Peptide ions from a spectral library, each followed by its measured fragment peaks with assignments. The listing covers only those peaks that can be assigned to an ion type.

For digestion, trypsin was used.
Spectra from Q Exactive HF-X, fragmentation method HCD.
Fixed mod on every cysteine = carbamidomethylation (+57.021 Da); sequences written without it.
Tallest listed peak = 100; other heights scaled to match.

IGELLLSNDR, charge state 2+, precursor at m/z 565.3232
<pre>
102.057|11 "E immonium"
143.120|14 "a2"
171.115|47 "b2"
175.122|30 "y1"
187.074|11 "internal GE"
199.183|15 "internal LL-CO"
201.126|7 "internal LS"
215.142|8 "internal EL-CO"
227.179|14 "internal LL"
243.137|10 "internal EL"
272.165|26 "a3"
300.160|89 "b3"
385.251|11 "a4"
395.235|30 "b4-H2O"
404.193|9 "y3"
413.246|36 "b4"
491.228|65 "y4"
498.337|9 "a5"
526.332|10 "b5"
604.313|100 "y5"
717.399|80 "y6"
830.485|36 "y7"
959.534|13 "y8"
1016.550|46 "y9"
</pre>
Confidence in the match: 99%

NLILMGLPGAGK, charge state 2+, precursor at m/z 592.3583
<pre>
104.055|2 "M immonium"
129.104|5 "y1-H2O"
143.120|13 "internal GL-CO"
147.115|4 "y1"
155.084|2 "internal PG"
171.115|7 "internal GL"
199.183|10 "internal LI-CO"
200.142|86 "a2"
204.137|7 "y2"
226.122|4 "internal PGA"
227.178|8 "internal LI"
228.137|67 "b2"
275.175|3 "y3"
283.146|4 "internal PGAG"
313.228|5 "a3"
323.212|4 "b3-H2O"
324.195|5 "b3-NH3"
332.199|3 "y4"
341.223|59 "b3"
429.252|100 "y5"
454.308|7 "b4"
542.338|6 "y6"
599.359|32 "y7"
730.402|35 "y8"
843.488|47 "y9"
956.573|20 "y10"
</pre>
Confidence in the match: 99%

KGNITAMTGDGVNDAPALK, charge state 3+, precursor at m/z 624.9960
<pre>
104.055|17 "M immonium"
129.104|53 "y1-H2O"
130.088|22 "y1-NH3"
147.115|49 "y1"
169.100|11 "b2-NH3"
230.081|14 "internal GDG"
240.137|13 "internal APA"
260.201|18 "y2"
274.107|16 "internal TGD"
282.185|11 "internal PAL"
283.144|15 "b3-NH3"
331.129|10 "internal TGDG"
413.258|13 "b4"
428.293|63 "y4"
499.331|39 "y5"
585.343|30 "b6"
614.359|27 "y6"
711.379|13 "y7-NH3"
716.386|32 "b7"
728.404|100 "y7"
817.437|12 "b8"
874.455|10 "b9"
884.496|10 "y9"
989.483|12 "b10"
1046.509|41 "b11"
</pre>
Confidence in the match: 99%